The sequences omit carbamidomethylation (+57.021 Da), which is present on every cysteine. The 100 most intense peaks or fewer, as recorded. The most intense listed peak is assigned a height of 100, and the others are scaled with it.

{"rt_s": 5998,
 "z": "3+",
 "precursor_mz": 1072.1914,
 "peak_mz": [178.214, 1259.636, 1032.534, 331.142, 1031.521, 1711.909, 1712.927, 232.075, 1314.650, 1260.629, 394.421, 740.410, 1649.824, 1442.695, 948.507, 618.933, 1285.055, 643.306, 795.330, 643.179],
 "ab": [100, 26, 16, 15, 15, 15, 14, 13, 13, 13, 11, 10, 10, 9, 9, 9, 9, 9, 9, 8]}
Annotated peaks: 740.410: y5, 1031.521: y7, 1259.636: y9, 1711.909: y13, 948.507: y15 2+, 1442.695: y25 2+, 232.075: b2, 331.142: b3, 1260.629: y9 isotope, 1712.927: y13 isotope
Sequence: CAVGSILSEGEESPSPELIDLYQK[+114.0429]FGFK (probable)
Molecular formula: C143H220N34O48S
Error: -0.5 ppm
Share of listed intensity explained: 42%
Backbone bonds with an ion: 7 of 27
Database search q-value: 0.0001
Protein's organism: Homo sapiens
Observed mass: 3213.552 Da
Order not fixed by the main ion series: C1-A2, G4-S13, P14-S15, P16-I19, D20-L21, Y22-Q23, K24-K28

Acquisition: Origin (species): Homo sapiens. Enzyme: trypsin. MS/MS on Orbitrap Fusion Lumos, fragmentation by HCD.